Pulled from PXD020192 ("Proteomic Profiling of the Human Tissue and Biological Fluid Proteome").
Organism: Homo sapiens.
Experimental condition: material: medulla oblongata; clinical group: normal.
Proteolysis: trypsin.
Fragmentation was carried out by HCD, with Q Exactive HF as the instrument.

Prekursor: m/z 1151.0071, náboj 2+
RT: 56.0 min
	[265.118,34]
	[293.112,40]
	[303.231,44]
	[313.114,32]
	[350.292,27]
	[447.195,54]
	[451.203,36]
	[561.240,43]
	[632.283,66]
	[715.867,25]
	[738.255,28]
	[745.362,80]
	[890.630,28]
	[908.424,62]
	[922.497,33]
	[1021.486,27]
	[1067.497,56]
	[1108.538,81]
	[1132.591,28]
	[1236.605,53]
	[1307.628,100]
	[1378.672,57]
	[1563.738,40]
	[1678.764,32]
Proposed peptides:
1) YEGSGEDGGAAAQSLYIANH[Carbamidomethyl]AY (70%)
Neutral mass: 2300.000 Da
Fragment assignments: y3 +H[Carbamidomethyl]AY at 447.195; y4 +N at 561.240; y5 +A at 632.283; y6 +I at 745.362; y7 +Y at 908.424; y9 +SL at 1108.538; y10 +Q at 1236.605; y11 +A at 1307.628; y12 +A at 1378.672; y15 +GGA at 1563.738; y16 +D at 1678.764; b2 +YE at 293.112; b7 at 738.255; a2 at 265.118; int(ANH[Carbamidomethyl]A) at 451.203